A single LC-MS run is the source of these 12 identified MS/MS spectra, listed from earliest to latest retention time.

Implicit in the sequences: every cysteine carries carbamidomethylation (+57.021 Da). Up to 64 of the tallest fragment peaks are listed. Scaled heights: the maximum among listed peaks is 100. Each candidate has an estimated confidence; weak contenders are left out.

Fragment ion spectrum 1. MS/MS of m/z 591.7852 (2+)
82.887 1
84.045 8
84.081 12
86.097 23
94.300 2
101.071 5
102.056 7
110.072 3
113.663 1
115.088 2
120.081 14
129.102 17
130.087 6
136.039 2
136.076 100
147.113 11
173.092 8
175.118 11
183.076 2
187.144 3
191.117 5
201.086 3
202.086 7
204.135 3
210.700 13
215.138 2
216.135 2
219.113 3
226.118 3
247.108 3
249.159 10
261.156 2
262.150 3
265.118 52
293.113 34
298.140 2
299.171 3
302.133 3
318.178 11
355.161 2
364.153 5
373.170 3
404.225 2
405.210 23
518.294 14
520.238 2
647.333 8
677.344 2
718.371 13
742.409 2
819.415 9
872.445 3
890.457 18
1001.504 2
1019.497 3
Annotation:
147.11 → y_1 +K
204.14 → y_2 +G
261.16 → y_3 +G
318.18 → y_4 +G
405.21 → y_5 +S
518.29 → y_6 +I
647.33 → y_7 +E
718.37 → y_8 +A
819.42 → y_9 +T
890.46 → y_10 +A
1019.50 → y_11 +E
293.11 → b_2 +YE
364.15 → b_3 +A
129.10 → y_1-H2O
130.09 → y_1-NH3
872.45 → y_10-H2O
265.12 → a_2
173.09 → AT internal
183.08 → EA-H2O internal
201.09 → EA internal
202.09 → SGG internal
302.13 → EAT internal
373.17 → EATA internal
84.05 → E-H2O immonium
84.08 → K-NH3 immonium
86.10 → L/I immonium
102.06 → E immonium
136.08 → Y immonium
Possible sequences:
  YEATAEISGGGK: 0.99
Modified residues: none
Precursor error: -0.5 ppm
Bond coverage: 11 of 11

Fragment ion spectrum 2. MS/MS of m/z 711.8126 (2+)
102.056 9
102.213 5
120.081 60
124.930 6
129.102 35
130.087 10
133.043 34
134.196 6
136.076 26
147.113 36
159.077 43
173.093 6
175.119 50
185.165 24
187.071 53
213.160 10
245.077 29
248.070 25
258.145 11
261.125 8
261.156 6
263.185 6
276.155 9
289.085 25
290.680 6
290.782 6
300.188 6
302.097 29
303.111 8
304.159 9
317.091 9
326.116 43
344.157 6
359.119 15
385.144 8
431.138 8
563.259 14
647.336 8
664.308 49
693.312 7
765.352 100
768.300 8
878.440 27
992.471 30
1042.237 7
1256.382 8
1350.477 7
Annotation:
175.12 → y_1 +R
304.16 → y_2 +E
563.26 → y_4 +CV
664.31 → y_5 +T
765.35 → y_6 +T
878.44 → y_7 +L
992.47 → y_8 +N
187.07 → b_2 +DA
302.10 → b_3 +D
431.14 → b_4 +E
159.08 → a_2
245.08 → DE internal
359.12 → DEN internal
102.06 → E immonium
133.04 → C(cam) immonium
Possible sequences:
  DADENLTTCVER: 0.99
Modified residues: only the fixed ones
Precursor error: +1.0 ppm
Bond coverage: 9 of 11

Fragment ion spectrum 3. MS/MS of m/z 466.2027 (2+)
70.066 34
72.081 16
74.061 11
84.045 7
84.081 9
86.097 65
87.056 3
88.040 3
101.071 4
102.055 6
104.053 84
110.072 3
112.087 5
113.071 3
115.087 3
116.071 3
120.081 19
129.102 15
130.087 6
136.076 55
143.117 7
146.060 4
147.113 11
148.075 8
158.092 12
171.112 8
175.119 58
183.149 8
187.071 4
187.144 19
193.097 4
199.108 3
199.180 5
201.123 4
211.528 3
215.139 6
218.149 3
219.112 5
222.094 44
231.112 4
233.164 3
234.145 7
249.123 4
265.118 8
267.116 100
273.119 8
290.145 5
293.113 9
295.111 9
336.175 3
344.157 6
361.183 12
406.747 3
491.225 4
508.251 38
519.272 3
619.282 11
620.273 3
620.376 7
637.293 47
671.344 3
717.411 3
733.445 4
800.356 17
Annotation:
175.12 → y_1 +R
290.15 → y_2 +D
361.18 → y_3 +A
508.25 → y_4 +F
637.29 → y_5 +E
800.36 → y_6 +Y
295.11 → b_2 +MY
158.09 → y_1-NH3
273.12 → y_2-NH3
344.16 → y_3-NH3
491.23 → y_4-NH3
619.28 → y_5-H2O
620.27 → y_5-NH3
267.12 → a_2
187.07 → AD internal
219.11 → FA internal
265.12 → YE-CO internal
293.11 → YE internal
84.05 → E-H2O immonium
88.04 → D immonium
102.06 → E immonium
104.05 → M immonium
112.09 → R-NH3 immonium
120.08 → F immonium
136.08 → Y immonium
Possible sequences:
  MYEFADR: 0.99
Modified residues: none
Precursor error: +0.3 ppm
Bond coverage: 6 of 6

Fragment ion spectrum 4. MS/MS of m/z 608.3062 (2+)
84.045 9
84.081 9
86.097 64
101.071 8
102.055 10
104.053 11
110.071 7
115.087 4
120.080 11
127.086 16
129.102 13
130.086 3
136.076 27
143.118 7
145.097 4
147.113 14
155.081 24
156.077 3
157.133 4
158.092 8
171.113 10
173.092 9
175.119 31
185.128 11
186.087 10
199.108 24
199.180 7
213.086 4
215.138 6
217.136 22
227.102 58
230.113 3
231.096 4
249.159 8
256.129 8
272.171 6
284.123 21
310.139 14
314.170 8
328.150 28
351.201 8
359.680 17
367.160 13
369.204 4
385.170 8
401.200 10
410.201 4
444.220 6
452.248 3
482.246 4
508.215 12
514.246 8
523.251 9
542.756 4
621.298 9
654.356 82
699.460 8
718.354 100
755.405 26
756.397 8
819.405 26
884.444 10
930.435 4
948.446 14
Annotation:
175.12 → y_1 +R
508.22 → y_4 +AM(ox)D
621.30 → y_5 +L
718.35 → y_6 +P
359.68 → y_6 2+
819.41 → y_7 +T
410.20 → y_7 2+
948.45 → y_8 +E
523.25 → y_9 2+ +P
171.11 → b_2 +LG
158.09 → y_1-NH3
444.22 → y_4-CH4SO
654.36 → y_6-CH4SO
755.41 → y_7-CH4SO
401.20 → y_7-H2O 2+
884.44 → y_8-CH4SO
930.44 → y_8-H2O
514.25 → y_9-H2O 2+
542.76 → y_10-H2O 2+
143.12 → a_2
284.12 → GPE internal
310.14 → PET-H2O internal
328.15 → PET internal
385.17 → GPET internal
84.05 → E-H2O immonium
86.10 → L/I immonium
102.06 → E immonium
104.05 → M immonium
756.40 → y_7-CH4SO M+1
Possible sequences:
  LGPETPLAM(ox)DR: 0.99
Modified residues: oxidation on M9
Precursor error: +1.1 ppm
Bond coverage: 7 of 10

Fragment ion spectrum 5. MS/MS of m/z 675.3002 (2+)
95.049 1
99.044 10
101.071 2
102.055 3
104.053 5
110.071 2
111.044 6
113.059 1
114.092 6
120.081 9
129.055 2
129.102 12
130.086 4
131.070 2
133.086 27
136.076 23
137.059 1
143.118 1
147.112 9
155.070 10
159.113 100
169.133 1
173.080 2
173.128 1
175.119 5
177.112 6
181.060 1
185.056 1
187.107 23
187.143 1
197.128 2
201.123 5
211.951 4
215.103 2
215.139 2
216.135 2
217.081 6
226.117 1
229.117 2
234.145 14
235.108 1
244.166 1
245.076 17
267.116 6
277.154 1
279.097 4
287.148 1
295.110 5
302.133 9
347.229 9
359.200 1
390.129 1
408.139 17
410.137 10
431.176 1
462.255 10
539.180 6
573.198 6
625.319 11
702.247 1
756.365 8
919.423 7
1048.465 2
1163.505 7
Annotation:
147.11 → y_1 +K
234.15 → y_2 +S
347.23 → y_3 +I
462.26 → y_4 +D
625.32 → y_5 +Y
756.37 → y_6 +M
919.42 → y_7 +Y
1048.47 → y_8 +E
187.11 → b_2 +SV
302.13 → b_3 +D
431.18 → b_4 +E
129.10 → y_1-H2O
130.09 → y_1-NH3
216.14 → y_2-H2O
159.11 → a_2
173.13 → IS-CO internal
201.12 → IS internal
215.10 → VD internal
217.08 → DE-CO internal
229.12 → DI internal
245.08 → DE internal
267.12 → YM-CO internal
279.10 → YD internal
295.11 → YM internal
390.13 → DEY-H2O internal
408.14 → DEY internal
410.14 → MYD internal
539.18 → DEYM internal
573.20 → YMYD internal
102.06 → E immonium
104.05 → M immonium
136.08 → Y immonium
Possible sequences:
  SVDEYMYDISK: 0.99
Modified residues: none
Precursor error: +0.1 ppm
Bond coverage: 9 of 10

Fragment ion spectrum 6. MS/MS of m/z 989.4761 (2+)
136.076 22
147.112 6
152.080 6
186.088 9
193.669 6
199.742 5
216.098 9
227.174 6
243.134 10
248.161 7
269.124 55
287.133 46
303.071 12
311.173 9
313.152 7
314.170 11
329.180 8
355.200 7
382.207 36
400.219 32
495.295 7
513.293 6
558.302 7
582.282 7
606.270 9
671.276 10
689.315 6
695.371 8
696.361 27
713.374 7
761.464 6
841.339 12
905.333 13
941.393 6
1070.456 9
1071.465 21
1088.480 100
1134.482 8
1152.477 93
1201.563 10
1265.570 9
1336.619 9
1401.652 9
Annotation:
147.11 → y_1 +K
248.16 → y_2 +T
606.27 → y_5 +NED
941.39 → y_8 +TSM(ox)
1152.48 → y_10 +PN
1265.57 → y_11 +L
1336.62 → y_12 +A
186.09 → b_2 +AN
287.13 → b_3 +T
400.22 → b_4 +L
513.29 → b_5 +I
713.37 → b_7 +EA
689.32 → y_6-CH4SO
1088.48 → y_10-CH4SO
1134.48 → y_10-H2O
1201.56 → y_11-CH4SO
1401.65 → y_13-CH4SO
269.12 → b_3-H2O
382.21 → b_4-H2O
495.30 → b_5-H2O
695.37 → b_7-H2O
696.36 → b_7-NH3
216.10 → NT internal
227.17 → LI internal
243.13 → IE internal
311.17 → NTL-H2O internal
313.15 → PNT internal
314.17 → IEA internal
329.18 → NTL internal
Possible sequences:
  ANTLIEALPNTSM(ox)NEDTK: 0.99
Modified residues: oxidation on M13
Precursor error: +0.8 ppm
Bond coverage: 11 of 17

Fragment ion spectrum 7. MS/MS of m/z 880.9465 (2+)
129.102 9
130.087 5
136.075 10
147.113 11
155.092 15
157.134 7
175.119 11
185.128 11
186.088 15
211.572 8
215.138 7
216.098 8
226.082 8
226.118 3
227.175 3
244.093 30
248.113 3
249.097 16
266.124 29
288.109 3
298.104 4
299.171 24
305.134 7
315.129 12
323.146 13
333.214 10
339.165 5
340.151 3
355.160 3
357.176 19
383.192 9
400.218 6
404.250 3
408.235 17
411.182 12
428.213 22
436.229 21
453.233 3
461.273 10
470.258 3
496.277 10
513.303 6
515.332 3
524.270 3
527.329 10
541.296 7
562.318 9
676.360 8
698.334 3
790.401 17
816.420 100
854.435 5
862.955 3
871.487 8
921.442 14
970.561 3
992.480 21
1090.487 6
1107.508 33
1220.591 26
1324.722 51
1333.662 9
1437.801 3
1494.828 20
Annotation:
147.11 → y_1 +K
333.21 → y_3 +SV
404.25 → y_4 +A
461.27 → y_5 +G
562.32 → y_6 +T
676.36 → y_7 +N
790.40 → y_8 +N
921.44 → y_9 +M
992.48 → y_10 +A
1107.51 → y_11 +D
1220.59 → y_12 +L
185.13 → b_2 +LA
299.17 → b_3 +N
428.21 → b_4 +E
541.30 → b_5 +L
129.10 → y_1-H2O
130.09 → y_1-NH3
1090.49 → y_11-NH3
411.18 → b_4-NH3
524.27 → b_5-NH3
157.13 → a_2
400.22 → a_4
513.30 → a_5
216.10 → GAS internal
315.13 → ANE internal
339.17 → NEL-H2O internal
357.18 → NEL internal
470.26 → NELL internal
Possible sequences:
  LANELLDAMNNTGASVK: 0.99
Modified residues: none
Precursor error: +0.6 ppm
Bond coverage: 14 of 16
Another precursor seems to contribute: HQGLPQEVLNENLLR, 2+, precursor 880.48. Ions: y_1 175.12, b_2 266.12, b_3 323.15, b_4 436.23, y_4 515.33, y_7 871.49, y_8 970.56, y_11 1324.72, y_12 1437.80, y_13 1494.83

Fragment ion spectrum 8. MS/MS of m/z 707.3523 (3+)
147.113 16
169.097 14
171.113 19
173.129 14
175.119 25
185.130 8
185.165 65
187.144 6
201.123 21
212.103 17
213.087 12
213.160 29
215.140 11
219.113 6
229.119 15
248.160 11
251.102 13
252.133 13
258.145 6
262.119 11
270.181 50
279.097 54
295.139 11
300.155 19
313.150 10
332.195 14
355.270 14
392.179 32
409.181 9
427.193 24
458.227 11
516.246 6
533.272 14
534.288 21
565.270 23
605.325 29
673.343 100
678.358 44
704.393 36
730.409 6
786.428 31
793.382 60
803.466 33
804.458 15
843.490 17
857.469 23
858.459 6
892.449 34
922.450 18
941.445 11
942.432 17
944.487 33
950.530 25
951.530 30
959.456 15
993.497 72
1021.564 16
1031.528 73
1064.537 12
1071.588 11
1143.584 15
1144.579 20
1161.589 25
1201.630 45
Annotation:
175.12 → y_1 +R
565.27 → y_4 +NFE
678.36 → y_5 +L
793.38 → y_6 +D
892.45 → y_7 +V
993.50 → y_8 +T
1064.54 → y_9 +A
1161.59 → y_10 +P
171.11 → b_2 +IG
533.27 → b_5 +TFN
959.46 → b_9
1143.58 → y_10-H2O
516.25 → b_5-NH3
941.45 → b_9-H2O
942.43 → b_9-NH3
295.14 → PNT-H2O internal
313.15 → PNT internal
427.19 → NPNT internal
1144.58 → y_10-H2O M+1
Possible sequences:
  IGTFNPNTNPATVDLNFER: 0.99
Modified residues: none
Precursor error: +0.8 ppm
Bond coverage: 10 of 18

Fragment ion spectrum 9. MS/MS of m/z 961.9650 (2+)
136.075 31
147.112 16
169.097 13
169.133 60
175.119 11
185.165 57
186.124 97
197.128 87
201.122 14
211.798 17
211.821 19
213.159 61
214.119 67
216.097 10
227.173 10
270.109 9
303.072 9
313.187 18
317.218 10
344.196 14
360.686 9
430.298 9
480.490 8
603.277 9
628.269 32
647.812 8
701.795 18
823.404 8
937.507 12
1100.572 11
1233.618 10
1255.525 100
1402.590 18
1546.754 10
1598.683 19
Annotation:
147.11 → y_1 +K
317.22 → y_3 +AV
430.30 → y_4 +I
937.51 → y_8
1100.57 → y_9 +Y
214.12 → b_2 +NV
313.19 → b_3 +V
1546.75 → y_13-CH4SO
186.12 → a_2
136.08 → Y immonium
Possible sequences:
  NVVTDM(ox)FYTYQDIAVK: 0.90
Modified residues: oxidation on M6
Precursor error: +1.2 ppm
Bond coverage: 7 of 15

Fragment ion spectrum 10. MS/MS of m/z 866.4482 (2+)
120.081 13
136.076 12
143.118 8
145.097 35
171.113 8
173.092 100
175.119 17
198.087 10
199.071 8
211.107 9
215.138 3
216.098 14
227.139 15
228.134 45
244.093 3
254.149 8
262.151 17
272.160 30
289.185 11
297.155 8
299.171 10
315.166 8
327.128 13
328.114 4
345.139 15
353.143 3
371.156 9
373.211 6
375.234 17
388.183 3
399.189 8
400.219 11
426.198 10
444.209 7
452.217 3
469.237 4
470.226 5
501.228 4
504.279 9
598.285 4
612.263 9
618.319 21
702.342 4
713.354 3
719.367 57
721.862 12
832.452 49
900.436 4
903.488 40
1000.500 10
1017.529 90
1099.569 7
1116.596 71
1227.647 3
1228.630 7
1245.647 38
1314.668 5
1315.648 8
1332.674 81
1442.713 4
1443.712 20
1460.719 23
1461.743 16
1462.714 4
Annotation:
175.12 → y_1 +R
262.15 → y_2 +S
375.23 → y_3 +L
504.28 → y_4 +E
618.32 → y_5 +N
719.37 → y_6 +T
832.45 → y_7 +L
903.49 → y_8 +A
1017.53 → y_9 +N
1116.60 → y_10 +V
1245.65 → y_11 +E
1332.67 → y_12 +S
1460.72 → y_13 +Q
173.09 → b_2 +TA
272.16 → b_3 +V
400.22 → b_4 +Q
900.44 → b_9
702.34 → y_6-NH3
1000.50 → y_9-NH3
1099.57 → y_10-NH3
1314.67 → y_12-H2O
1315.65 → y_12-NH3
1442.71 → y_13-H2O
1443.71 → y_13-NH3
721.86 → y_13-H2O 2+
254.15 → b_3-H2O
469.24 → b_5-H2O
470.23 → b_5-NH3
598.29 → b_6-H2O
145.10 → a_2
143.12 → AV-CO internal
171.11 → AV internal
198.09 → QS-H2O internal
215.14 → LT internal
216.10 → QS internal
228.13 → VQ internal
244.09 → NE internal
297.16 → VQS-H2O internal
299.17 → AVQ internal
315.17 → VQS internal
327.13 → QSE-H2O internal
345.14 → QSE internal
444.21 → VQSE internal
1461.74 → y_13 M+1
Possible sequences:
  TAVQSEVNALTNELSR: 0.99
Modified residues: none
Precursor error: +1.1 ppm
Bond coverage: 14 of 15

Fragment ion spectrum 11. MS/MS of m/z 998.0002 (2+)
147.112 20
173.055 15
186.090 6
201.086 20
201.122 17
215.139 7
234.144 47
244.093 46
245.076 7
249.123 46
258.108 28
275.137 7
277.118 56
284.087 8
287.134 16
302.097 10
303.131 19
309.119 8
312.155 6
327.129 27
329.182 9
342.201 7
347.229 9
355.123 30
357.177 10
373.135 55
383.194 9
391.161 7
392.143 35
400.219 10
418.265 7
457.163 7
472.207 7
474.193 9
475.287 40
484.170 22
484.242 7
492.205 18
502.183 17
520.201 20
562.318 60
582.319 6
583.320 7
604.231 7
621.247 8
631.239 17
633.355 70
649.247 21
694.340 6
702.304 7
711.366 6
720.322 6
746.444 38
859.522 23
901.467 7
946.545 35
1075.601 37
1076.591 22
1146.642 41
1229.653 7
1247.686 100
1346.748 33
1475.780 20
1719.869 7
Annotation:
147.11 → y_1 +K
234.14 → y_2 +S
347.23 → y_3 +I
418.27 → y_4 +A
475.29 → y_5 +G
562.32 → y_6 +S
633.36 → y_7 +A
746.44 → y_8 +L
859.52 → y_9 +L
946.55 → y_10 +S
1075.60 → y_11 +E
1146.64 → y_12 +A
1247.69 → y_13 +T
1346.75 → y_14 +V
1475.78 → y_15 +E
277.12 → b_2 +FE
392.14 → b_3 +D
520.20 → b_5 +GA
649.25 → b_6 +E
1229.65 → y_13-H2O
631.24 → b_6-H2O
249.12 → a_2
492.21 → a_5
621.25 → a_6
173.06 → DG internal
201.09 → AE internal
201.12 → VT internal
244.09 → DGA internal
245.08 → ED internal
258.11 → GAE internal
284.09 → EDG-H2O internal
287.13 → ASGA internal
302.10 → EDG internal
329.18 → LASG internal
357.18 → GAEV internal
373.14 → EDGA internal
1076.59 → y_11 M+1
Possible sequences:
  FEDGAEVTAESLLASGAISK: 0.99
Modified residues: none
Precursor error: +0.7 ppm
Bond coverage: 17 of 19

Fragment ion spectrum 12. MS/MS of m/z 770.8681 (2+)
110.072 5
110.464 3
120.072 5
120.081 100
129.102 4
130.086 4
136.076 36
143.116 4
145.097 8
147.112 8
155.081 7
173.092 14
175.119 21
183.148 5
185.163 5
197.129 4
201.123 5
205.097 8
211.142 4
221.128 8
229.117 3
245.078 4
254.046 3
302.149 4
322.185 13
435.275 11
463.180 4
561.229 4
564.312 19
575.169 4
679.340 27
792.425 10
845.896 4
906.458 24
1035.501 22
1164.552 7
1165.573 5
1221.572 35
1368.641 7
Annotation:
175.12 → y_1 +R
322.19 → y_2 +F
435.28 → y_3 +L
564.31 → y_4 +E
679.34 → y_5 +D
792.43 → y_6 +I
906.46 → y_7 +N
1035.50 → y_8 +E
1164.55 → y_9 +E
1221.57 → y_10 +G
1368.64 → y_11 +F
173.09 → b_2 +AT
155.08 → b_2-H2O
302.15 → b_3-H2O
145.10 → a_2
201.12 → ID-CO internal
205.10 → FG internal
229.12 → ID internal
245.08 → DE internal
463.18 → FGEE internal
120.08 → F immonium
1165.57 → y_9 M+1
Possible sequences:
  ATFGEENIDELFR: 0.99
Modified residues: none
Precursor error: +0.7 ppm
Bond coverage: 11 of 12

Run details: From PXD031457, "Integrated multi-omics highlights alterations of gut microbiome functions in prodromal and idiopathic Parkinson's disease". Conditions of this sample: organism: human gut metagenome; material: feces. The sample was digested using trypsin. Acquisition instrument: Q Exactive HF.